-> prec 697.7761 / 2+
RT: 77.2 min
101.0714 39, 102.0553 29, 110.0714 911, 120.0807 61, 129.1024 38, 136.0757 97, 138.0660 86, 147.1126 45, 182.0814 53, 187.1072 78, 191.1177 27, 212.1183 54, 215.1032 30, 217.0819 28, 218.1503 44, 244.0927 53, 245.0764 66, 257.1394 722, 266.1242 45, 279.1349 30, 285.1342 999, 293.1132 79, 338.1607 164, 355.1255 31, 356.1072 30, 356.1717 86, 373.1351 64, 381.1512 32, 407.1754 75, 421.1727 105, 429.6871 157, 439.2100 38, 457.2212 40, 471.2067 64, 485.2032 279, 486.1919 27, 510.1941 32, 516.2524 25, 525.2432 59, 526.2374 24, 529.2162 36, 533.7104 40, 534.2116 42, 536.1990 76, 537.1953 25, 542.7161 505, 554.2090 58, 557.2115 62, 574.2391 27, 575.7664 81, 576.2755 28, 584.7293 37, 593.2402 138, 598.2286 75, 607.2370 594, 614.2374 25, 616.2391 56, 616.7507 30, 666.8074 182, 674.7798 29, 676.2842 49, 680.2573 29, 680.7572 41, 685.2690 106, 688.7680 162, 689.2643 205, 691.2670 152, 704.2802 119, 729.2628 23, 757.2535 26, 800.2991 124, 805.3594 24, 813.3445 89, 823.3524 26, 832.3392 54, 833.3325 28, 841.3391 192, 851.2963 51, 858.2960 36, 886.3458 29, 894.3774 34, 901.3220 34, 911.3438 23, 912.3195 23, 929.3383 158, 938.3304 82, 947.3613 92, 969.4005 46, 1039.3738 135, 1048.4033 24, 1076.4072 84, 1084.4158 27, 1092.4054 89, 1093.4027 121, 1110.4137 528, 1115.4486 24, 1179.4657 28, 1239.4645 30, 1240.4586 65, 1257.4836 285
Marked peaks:
* 182.0814 = y1 +Y
* 554.2090 = y4 +QDE
* 691.2670 = y5 +H
* 851.2963 = y6 +C(cam)
* 938.3304 = y7 +S
* 1039.3738 = y8 +T
* 1110.4137 = y9 +A
* 1257.4836 = y10 +F
* 285.1342 = b2 +HF
* 356.1717 = b3 +A
* 457.2212 = b4 +T
* 704.2802 = b6 +SC(cam)
* 841.3391 = b7 +H
* 421.1727 = b7^2
* 969.4005 = b8 +Q
* 485.2032 = b8^2
* 1084.4158 = b9 +D
* 542.7161 = b9^2
* 607.2370 = b10^2 +E
* 293.1132 = y2-18
* 536.1990 = y4-18
* 1092.4054 = y9-18
* 1239.4645 = y10-18
* 1240.4586 = y10-17
* 338.1607 = b3-18
* 439.2100 = b4-18
* 526.2374 = b5-18
* 533.7104 = b9-18^2
* 598.2286 = b10-18^2
* 257.1394 = a2
* 676.2842 = a6
* 813.3445 = a7
* 688.7680 = p-18^2
* 689.2643 = p-17^2
* 217.0819 = internal DE-28
* 244.0927 = internal QD
* 245.0764 = internal DE
* 266.1242 = internal HQ
* 355.1255 = internal QDE-18
* 373.1351 = internal QDE
* 381.1512 = internal HQD
* 510.1941 = internal HQDE
* 101.0714 = Q immonium
* 102.0553 = E immonium
* 110.0714 = H immonium
* 120.0807 = F immonium
* 136.0757 = Y immonium
* 534.2116 = b9-18^2 iso1
Candidate: HFATSC(cam)HQDEY [99%]
Chemical formula: C59H79N17O21S
Monoisotopic mass: 1393.5357 Da
Intensity explained: 73%
From protein: Laminin subunit beta-2 (LAMB2, P55268)
Protein positions: 938-948
Taxon: Homo sapiens
Order not shown by the fragments: none

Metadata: Sample: Homo sapiens. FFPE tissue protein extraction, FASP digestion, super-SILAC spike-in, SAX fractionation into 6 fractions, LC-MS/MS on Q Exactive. Conditions of this sample: material: FFPE prostate tissue; extract: whole cell protein extract; method: super-SILAC spike-in, SAX fractionation, Q Exactive. Fragmentation | HCD.